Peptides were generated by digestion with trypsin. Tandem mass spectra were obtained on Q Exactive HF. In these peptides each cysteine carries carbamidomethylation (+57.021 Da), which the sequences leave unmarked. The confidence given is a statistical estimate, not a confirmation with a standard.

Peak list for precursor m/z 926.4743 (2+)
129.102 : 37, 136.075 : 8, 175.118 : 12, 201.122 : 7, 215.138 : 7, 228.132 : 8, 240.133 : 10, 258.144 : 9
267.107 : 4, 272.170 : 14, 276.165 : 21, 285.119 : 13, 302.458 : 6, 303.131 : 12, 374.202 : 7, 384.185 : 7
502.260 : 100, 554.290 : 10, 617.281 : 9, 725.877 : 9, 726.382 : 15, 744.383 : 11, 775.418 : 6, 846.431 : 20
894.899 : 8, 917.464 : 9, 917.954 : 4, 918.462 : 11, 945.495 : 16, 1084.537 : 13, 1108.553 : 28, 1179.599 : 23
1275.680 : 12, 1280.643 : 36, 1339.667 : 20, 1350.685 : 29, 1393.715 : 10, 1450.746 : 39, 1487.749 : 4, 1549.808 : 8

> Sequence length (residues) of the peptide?
18 amino acid residues.

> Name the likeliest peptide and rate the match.
GSSAVGLTAYVTKDPETR (firm)

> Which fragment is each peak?
136.075 immonium Y | 175.118 y1 | 201.122 int VT | 215.138 int LT | 228.132 int AVG | 240.133 int SAV-H2O | 258.144 int SAV | 276.165 y2 | 285.119 b4-H2O | 303.131 b4 | 384.185 b5-H2O | 502.260 y4 | 554.290 b7-H2O | 617.281 y5 | 725.877 y13++ | 726.382 b9-H2O | 744.383 b9 | 775.418 y14++ | 846.431 y7 | 917.464 precursor-H2O++ | 917.954 precursor-NH3++ | 945.495 y8 | 1108.553 y9 | 1179.599 y10 | 1280.643 y11 | 1350.685 b14 | 1393.715 y12 | 1450.746 y13 | 1549.808 y14

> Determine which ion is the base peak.
The identity of the m/z 502.260 peak is y4: the last 4 residues (PETR), charge 1+.

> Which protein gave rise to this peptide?
DNA replication licensing factor MCM4 (A0A7M7G9M3), residues 553 to 570.

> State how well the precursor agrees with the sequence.
By calculation the m/z is 926.4760, which means an error of -1.8 ppm.